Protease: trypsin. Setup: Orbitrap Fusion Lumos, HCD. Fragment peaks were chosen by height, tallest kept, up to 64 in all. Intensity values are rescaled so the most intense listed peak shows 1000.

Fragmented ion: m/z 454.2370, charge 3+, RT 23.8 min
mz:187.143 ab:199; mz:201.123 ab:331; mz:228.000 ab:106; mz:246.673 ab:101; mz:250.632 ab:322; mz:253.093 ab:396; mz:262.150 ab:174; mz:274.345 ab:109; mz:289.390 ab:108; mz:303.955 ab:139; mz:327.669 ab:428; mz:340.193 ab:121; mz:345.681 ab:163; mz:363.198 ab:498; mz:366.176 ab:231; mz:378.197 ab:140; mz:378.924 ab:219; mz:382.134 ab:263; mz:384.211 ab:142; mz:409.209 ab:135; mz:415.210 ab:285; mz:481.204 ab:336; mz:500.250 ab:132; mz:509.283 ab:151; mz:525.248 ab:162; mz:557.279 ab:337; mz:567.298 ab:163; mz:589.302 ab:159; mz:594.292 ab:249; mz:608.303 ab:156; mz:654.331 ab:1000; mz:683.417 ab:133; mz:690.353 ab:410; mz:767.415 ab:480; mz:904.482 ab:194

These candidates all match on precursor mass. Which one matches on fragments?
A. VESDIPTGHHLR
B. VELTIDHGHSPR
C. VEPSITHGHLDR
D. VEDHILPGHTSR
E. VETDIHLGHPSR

Option D: VEDHILPGHTSR.

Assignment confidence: 99%
Annotation: 262.150 [y2], 363.198 [y3], 250.632 [y4++], 557.279 [y5], 654.331 [y6], 327.669 [y6++], 767.415 [y7], 384.211 [y7++], 509.283 [y9++], 378.197 [y10+++], 481.204 [b4], 594.292 [b5], 201.123 [a2], 253.093 [DH internal], 366.176 [DHI internal], 382.134 [EDH internal]